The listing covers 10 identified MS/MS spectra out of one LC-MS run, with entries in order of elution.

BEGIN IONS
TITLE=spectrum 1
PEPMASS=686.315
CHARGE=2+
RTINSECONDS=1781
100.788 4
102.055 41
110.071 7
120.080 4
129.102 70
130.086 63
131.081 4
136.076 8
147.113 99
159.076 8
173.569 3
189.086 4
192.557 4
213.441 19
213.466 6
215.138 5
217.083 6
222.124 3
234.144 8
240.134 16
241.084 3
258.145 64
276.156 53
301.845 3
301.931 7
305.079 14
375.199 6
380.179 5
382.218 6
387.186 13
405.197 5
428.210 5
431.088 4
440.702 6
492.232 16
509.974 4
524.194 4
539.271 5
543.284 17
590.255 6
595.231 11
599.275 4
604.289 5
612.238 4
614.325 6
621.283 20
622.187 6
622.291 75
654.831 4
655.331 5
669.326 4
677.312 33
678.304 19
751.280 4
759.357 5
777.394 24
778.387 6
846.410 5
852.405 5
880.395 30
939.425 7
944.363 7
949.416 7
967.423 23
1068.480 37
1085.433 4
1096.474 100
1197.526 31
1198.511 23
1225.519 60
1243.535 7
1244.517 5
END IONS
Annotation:
y1 147.113
y2 276.156
y3 405.197
y4 492.232
y5 595.231
y8 944.363
b2 159.076
b5 543.284
b6 614.325
b7 777.394
b8 880.395
b8++ 440.702
b9 967.423
b10 1096.474
b11 1225.519
y1-H2O 129.102
y1-NH3 130.086
y2-H2O 258.145
y3-H2O 387.186
b9-H2O 949.416
a2 131.081
a8 852.405
a10 1068.480
a11 1197.526
precursor-H2O++ 677.312
internal-SE-CO 189.086
internal-SE 217.083
E immonium 102.055
Y immonium 136.076
Putative peptide: SALRDAYCSEEK (99%)
Elemental formula: C56H90N16O22S | Calculated mass: 1370.6136 Da | Bond coverage: 9 of 11 | Organism: Mus musculus | Observed mass: 1370.615 Da

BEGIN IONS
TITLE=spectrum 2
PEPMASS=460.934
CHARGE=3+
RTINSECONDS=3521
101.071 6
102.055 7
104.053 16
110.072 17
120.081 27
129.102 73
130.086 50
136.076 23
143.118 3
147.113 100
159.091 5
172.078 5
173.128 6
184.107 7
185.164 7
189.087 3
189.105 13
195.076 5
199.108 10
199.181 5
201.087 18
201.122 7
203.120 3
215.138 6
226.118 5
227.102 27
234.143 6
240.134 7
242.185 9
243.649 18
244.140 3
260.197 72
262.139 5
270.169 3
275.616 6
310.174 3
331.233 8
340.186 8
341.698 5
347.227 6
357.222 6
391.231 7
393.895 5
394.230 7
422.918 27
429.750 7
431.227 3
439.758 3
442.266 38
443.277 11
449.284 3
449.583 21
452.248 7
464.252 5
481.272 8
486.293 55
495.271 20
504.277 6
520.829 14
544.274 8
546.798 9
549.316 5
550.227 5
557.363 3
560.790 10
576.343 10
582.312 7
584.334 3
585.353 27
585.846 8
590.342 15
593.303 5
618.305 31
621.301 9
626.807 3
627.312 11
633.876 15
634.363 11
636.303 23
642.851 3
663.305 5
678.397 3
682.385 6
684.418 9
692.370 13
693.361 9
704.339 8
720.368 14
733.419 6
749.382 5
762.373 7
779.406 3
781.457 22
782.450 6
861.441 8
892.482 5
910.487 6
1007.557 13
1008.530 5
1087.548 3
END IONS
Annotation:
y1 147.113
y2 260.197
y4 486.293
y4++ 243.649
y5 585.353
y6 684.418
y9++ 520.829
y11++ 633.876
y11+++ 422.918
y1-H2O 129.102
y1-NH3 130.086
y2-H2O 242.185
y10-H2O++ 576.343
b2-NH3 195.076
b6-H2O++ 340.186
b7-NH3 779.406
a2 184.107
internal-SRI 357.222
internal-PESRIV 682.385
E immonium 102.055
Putative peptide: NPESRIVVPEIK (99%)
Elemental formula: C61H105N17O19 | Calculated mass: 1379.7773 Da | Bond coverage: 7 of 11 | Organism: Mus musculus | Observed mass: 1379.780 Da

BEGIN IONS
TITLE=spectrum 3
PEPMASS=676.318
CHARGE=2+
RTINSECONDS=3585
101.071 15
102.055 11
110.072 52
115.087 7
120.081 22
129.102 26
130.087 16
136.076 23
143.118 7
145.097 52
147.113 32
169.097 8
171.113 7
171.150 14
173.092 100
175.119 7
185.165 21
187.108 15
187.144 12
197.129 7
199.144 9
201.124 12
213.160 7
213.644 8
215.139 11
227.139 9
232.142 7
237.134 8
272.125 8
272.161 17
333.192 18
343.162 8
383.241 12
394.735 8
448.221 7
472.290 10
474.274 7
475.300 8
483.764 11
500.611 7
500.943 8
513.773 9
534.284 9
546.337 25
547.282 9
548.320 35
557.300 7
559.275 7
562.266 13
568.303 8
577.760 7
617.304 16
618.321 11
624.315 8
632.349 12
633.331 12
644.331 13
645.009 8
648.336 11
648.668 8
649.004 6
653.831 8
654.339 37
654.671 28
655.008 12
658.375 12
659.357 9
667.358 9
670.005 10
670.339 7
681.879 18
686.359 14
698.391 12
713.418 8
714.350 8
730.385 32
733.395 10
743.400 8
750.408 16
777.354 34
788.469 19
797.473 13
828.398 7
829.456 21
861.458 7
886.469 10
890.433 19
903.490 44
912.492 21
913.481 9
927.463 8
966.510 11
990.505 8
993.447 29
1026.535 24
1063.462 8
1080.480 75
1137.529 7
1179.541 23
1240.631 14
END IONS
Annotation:
y1 147.113
y2 333.192
y3 448.221
y4 562.266
y6 777.354
y7 890.433
y8 993.447
y9 1080.480
y10 1179.541
b2 173.092
b3 272.161
y1-H2O 129.102
y1-NH3 130.087
y9-NH3 1063.462
a2 145.097
Q immonium 101.071
Putative peptide: TAVSCLSQNDWK (99%)
Elemental formula: C57H90N16O20S | Calculated mass: 1350.6238 Da | Bond coverage: 9 of 11 | Observed mass: 1350.621 Da

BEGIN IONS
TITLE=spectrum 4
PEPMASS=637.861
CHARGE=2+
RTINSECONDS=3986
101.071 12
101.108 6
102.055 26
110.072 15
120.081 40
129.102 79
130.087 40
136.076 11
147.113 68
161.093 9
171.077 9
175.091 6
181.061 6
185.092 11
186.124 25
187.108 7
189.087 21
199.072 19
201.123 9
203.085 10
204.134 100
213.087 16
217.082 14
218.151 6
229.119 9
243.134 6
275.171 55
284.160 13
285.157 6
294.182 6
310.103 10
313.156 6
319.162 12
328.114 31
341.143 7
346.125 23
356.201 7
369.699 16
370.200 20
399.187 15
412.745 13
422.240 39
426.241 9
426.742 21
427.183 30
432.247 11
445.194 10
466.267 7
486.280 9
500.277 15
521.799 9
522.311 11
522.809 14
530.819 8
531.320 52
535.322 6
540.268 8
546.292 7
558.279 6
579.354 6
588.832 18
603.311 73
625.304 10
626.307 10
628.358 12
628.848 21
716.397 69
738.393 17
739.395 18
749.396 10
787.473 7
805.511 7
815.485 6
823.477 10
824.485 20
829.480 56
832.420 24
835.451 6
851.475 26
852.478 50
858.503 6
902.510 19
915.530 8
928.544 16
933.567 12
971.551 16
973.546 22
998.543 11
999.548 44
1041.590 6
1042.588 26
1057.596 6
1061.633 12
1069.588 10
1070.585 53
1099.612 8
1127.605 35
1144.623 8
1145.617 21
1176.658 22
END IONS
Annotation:
y1 147.113
y2 218.151
y4 466.267
y5 579.354
y7 815.485
y8 902.510
y9 973.546
b2 189.087
y1-H2O 129.102
y1-NH3 130.087
y2-NH3 201.123
b2-H2O 171.077
b3-H2O 284.160
a2 161.093
precursor-H2O++ 628.848
K immonium 101.108
H immonium 110.072
F immonium 120.081
Putative peptide: TSLASVHLFTAK (99%)
Elemental formula: C58H95N15O17 | Calculated mass: 1273.7030 Da | Bond coverage: 8 of 11 | Organism: Mus musculus | Observed mass: 1273.707 Da
Likely co-fragmented peptide: ESEVLIGNLGDK, 2+, precursor 637.34. Ions: b2 217.082, y3 319.162, b3 346.125, y4 432.247, b4 445.194, y5 546.292, b5 558.279, y6 603.311, y7 716.397, y8 829.480, y9 928.544, y10 1057.596, y11 1144.623

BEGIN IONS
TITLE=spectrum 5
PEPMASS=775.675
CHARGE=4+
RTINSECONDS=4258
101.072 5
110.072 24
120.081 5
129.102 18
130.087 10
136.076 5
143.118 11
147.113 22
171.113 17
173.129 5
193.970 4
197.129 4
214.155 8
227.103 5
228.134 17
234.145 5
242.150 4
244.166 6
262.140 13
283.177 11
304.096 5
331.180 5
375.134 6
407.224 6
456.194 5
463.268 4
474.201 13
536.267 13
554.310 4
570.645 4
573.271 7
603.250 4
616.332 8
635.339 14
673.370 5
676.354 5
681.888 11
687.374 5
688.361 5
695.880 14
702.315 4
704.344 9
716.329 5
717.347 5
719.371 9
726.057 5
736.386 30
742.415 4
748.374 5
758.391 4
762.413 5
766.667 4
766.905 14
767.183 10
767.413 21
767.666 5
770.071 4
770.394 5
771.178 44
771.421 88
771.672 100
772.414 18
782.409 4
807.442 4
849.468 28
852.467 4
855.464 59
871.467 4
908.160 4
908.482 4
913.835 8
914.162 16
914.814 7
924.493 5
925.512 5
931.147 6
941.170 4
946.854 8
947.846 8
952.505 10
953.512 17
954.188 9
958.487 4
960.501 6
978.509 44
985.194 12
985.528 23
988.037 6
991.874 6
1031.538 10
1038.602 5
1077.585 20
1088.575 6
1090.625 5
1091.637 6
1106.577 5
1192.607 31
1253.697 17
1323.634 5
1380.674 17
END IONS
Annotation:
y1 147.113
y2 262.140
y13++ 742.415
y15++ 855.464
y15+++ 570.645
y16+++ 616.332
y17++ 952.505
y17+++ 635.339
y19++ 1031.538
y27+++ 953.512
b2 242.150
b9++ 463.268
b10 1038.602
b13 1253.697
b14++ 695.880
b26+++ 913.835
b27+++ 946.854
b28+++ 985.194
y1-H2O 129.102
y1-NH3 130.087
b14-NH3++ 687.374
a1 101.072
a2 214.155
precursor-H2O++++ 771.178
precursor-NH3++++ 771.421
H immonium 110.072
precursor-NH3++++ isotope 771.672
b26+++ isotope 914.162
b28+++ isotope 985.528
Putative peptide: QLAGRAQSLLSAGHPEGEQIIRLQGQVDK (90%)
Elemental formula: C132H223N43O43 | Calculated mass: 3098.6585 Da | Bond coverage: 10 of 28 | Organism: Mus musculus | Observed mass: 3098.671 Da

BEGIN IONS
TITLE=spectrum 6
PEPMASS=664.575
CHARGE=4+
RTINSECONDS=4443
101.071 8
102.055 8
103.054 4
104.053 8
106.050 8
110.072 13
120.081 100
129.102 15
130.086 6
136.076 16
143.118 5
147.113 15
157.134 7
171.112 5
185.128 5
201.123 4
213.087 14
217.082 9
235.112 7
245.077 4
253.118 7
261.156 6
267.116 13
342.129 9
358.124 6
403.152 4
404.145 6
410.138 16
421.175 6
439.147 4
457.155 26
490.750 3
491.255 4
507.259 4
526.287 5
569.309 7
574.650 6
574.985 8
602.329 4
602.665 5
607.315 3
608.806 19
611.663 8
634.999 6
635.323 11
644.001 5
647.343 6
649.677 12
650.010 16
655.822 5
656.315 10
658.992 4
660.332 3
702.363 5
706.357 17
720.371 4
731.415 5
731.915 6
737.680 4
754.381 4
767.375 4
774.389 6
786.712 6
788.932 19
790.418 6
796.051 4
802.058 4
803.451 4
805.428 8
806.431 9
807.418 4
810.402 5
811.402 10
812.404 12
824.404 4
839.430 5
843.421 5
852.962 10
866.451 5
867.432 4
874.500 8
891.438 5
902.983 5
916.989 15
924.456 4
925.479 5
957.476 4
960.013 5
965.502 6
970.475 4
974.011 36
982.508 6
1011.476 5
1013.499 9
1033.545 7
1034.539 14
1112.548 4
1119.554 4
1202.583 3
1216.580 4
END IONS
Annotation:
y1 106.050
y2 253.118
b7 843.421
b8++ 490.750
b12++ 731.415
b13++ 788.932
b13+++ 526.287
b14++ 852.962
b15++ 916.989
b15+++ 611.663
b16++ 974.011
b16+++ 649.677
b18+++ 720.371
y2-H2O 235.112
b16-NH3++ 965.502
internal-PDE 342.129
internal-PDED 457.155
Q immonium 101.071
E immonium 102.055
H immonium 110.072
F immonium 120.081
b8++ isotope 491.255
b16+++ isotope 650.010
b12++ isotope 731.915
Putative peptide: RGHFPFTHVRLLDQQNPDEDFS (90%)
Elemental formula: C118H171N35O36 | Calculated mass: 2654.2626 Da | Bond coverage: 10 of 21 | Organism: Mus musculus | Observed mass: 2654.271 Da
Likely co-fragmented peptide: MYDLVAGSQCLK, 2+, precursor 664.32. Ions: y1 147.113, b3 410.138, y6 635.323, y7 706.357, y8 805.428, y10 1033.545

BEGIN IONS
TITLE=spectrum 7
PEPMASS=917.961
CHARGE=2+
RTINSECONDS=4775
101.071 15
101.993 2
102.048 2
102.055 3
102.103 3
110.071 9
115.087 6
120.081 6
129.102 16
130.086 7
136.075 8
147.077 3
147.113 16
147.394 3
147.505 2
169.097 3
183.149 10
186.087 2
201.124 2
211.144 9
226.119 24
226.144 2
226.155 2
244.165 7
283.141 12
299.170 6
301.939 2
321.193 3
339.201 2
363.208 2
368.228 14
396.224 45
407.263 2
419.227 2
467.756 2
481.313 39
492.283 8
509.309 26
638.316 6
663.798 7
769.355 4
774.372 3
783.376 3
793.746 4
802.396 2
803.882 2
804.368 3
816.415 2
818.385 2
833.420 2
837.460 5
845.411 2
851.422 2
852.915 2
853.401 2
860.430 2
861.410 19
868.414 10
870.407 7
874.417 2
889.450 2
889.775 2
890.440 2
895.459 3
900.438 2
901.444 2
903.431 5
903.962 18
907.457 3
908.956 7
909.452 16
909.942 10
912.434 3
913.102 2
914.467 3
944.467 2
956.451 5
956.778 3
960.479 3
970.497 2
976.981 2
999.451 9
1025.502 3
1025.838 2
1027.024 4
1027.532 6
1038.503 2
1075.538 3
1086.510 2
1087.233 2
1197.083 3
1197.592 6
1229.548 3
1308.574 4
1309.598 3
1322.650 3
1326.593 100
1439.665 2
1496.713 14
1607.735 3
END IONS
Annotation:
y1 147.113
y3 363.208
y6 638.316
y7 769.355
y8 870.407
y9 999.451
y11 1229.548
y12 1326.593
y12++ 663.798
y13 1439.665
y14 1496.713
y16++ 861.410
b2 211.144
b3 339.201
b4 396.224
b5 509.309
b11 1197.592
y1-H2O 129.102
y1-NH3 130.086
y12-H2O 1308.574
y15-NH3 1607.735
y15-H2O++ 803.882
y15-NH3++ 804.368
b3-H2O 321.193
b5-NH3 492.283
a2 183.149
a4 368.228
a5 481.313
precursor-H2O++ 908.956
precursor-NH3++ 909.452
internal-QG 186.087
internal-PQ 226.119
internal-PQG 283.141
internal-QGL 299.170
Q immonium 101.071
E immonium 102.055
Putative peptide: LPQGLPTEETMSSTCLK (90%)
Elemental formula: C77H131N19O28S2 | Calculated mass: 1833.8852 Da | Bond coverage: 12 of 16 | Organism: Mus musculus | Observed mass: 1833.907 Da

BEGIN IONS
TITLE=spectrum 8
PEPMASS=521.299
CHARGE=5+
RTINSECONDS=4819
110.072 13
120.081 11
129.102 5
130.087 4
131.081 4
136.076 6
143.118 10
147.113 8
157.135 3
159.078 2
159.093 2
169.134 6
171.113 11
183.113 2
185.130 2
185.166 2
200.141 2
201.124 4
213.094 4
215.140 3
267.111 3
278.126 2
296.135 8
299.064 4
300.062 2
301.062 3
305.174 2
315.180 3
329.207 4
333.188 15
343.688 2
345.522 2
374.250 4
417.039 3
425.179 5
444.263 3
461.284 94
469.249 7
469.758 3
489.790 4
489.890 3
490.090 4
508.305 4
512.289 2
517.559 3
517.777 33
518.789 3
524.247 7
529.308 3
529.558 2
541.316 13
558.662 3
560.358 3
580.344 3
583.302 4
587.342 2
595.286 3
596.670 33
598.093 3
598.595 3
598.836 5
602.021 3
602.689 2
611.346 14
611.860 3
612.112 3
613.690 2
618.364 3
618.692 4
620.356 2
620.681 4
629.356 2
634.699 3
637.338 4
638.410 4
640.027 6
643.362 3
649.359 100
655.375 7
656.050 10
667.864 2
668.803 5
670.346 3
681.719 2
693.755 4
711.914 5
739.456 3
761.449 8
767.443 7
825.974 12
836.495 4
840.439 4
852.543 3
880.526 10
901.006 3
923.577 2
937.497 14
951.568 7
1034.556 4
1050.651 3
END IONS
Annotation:
y1 147.113
y3 374.250
y4 461.284
y5 560.358
y6++ 329.207
y16+++ 618.364
y17+++ 656.050
y18+++ 693.755
b2 159.078
b3 296.135
b4 425.179
b4++ 213.094
b5 524.247
b6 637.338
b16+++ 611.346
b17+++ 649.359
b18+++ 681.719
y1-H2O 129.102
y1-NH3 130.087
y4-NH3 444.263
b3-H2O 278.126
a2 131.081
internal-HE 267.111
internal-SAR 315.180
H immonium 110.072
F immonium 120.081
Putative peptide: SAHEVILDFIRSRPPLNPVSARK (99%)
Elemental formula: C116H192N36O32 | Calculated mass: 2601.4503 Da | Bond coverage: 12 of 22 | Organism: Mus musculus | Observed mass: 2601.459 Da

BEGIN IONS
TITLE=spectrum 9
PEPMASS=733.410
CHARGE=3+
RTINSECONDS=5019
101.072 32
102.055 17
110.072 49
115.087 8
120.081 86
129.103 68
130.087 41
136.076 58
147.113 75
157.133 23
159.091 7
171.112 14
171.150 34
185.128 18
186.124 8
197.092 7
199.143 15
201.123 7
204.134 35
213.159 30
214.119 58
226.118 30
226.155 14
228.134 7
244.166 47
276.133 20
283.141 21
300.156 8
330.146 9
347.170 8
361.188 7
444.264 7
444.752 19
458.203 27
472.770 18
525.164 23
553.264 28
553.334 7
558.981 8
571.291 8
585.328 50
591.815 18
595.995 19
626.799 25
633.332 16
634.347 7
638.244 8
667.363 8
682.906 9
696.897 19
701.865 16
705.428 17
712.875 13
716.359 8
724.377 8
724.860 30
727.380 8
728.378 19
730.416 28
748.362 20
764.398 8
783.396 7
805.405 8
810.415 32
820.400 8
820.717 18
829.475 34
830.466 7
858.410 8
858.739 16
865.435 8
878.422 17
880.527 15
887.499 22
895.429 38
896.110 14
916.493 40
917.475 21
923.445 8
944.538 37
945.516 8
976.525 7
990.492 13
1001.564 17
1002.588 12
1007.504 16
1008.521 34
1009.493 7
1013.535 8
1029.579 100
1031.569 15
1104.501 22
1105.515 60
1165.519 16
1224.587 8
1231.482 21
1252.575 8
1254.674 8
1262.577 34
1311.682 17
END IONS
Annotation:
y1 147.113
y8 887.499
y8++ 444.264
y9 944.538
y9++ 472.770
y11++ 585.328
b2 185.128
b3 300.156
b8 916.493
b9 1029.579
b11 1254.674
b12 1311.682
y1-H2O 129.103
y1-NH3 130.087
y2-NH3 201.123
a2 157.133
internal-PQG 283.141
Q immonium 101.072
E immonium 102.055
F immonium 120.081
Putative peptide: ALDLAREFLPQGPVAM(+15.99)RVAK (90%)
Elemental formula: C98H164N28O27S | Calculated mass: 2197.2041 Da | Bond coverage: 7 of 19 | Organism: Mus musculus | Observed mass: 2197.208 Da

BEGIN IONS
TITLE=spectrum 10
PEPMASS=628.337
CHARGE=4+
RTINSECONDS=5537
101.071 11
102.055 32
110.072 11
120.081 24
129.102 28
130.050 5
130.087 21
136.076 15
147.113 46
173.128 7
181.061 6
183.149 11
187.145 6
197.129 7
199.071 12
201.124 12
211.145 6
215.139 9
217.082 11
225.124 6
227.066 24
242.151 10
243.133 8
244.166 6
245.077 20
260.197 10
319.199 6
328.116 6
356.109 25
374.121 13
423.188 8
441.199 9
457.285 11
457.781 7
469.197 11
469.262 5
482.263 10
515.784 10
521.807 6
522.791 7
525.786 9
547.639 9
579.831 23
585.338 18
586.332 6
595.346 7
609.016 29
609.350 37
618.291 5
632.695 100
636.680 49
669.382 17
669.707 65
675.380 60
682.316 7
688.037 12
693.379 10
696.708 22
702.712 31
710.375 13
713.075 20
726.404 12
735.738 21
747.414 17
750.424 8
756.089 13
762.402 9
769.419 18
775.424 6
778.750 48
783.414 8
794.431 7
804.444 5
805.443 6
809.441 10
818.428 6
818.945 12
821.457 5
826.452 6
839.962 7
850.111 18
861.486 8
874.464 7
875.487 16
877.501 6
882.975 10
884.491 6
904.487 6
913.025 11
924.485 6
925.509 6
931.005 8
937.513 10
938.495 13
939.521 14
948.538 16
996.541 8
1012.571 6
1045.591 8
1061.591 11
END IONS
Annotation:
y1 147.113
y2 260.197
y3++ 187.145
y9++ 457.285
y10++ 521.807
y11++ 586.332
y15+++ 547.639
y16++ 877.501
y16+++ 585.338
y17++ 913.025
y17+++ 609.016
y18++ 948.538
y18+++ 632.695
y19++ 1012.571
y19+++ 675.380
y20+++ 713.075
y21+++ 756.089
y22+++ 794.431
b2 245.077
b3 374.121
y1-H2O 129.102
y1-NH3 130.087
b2-H2O 227.066
b3-H2O 356.109
b4-H2O 469.197
a1 102.055
a2 217.082
Q immonium 101.071
y17+++ isotope 609.350
Putative peptide: EDELQAALLRAEEEGGARAQLLK (99%)
Elemental formula: C106H180N32O38 | Calculated mass: 2509.3136 Da | Bond coverage: 14 of 22 | Organism: Mus musculus | Observed mass: 2509.319 Da

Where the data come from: Sampled organism(s): Mus musculus. The peptides come from proteins digested with trypsin. Peptides were fragmented with HCD and the spectra were recorded on Q Exactive HF.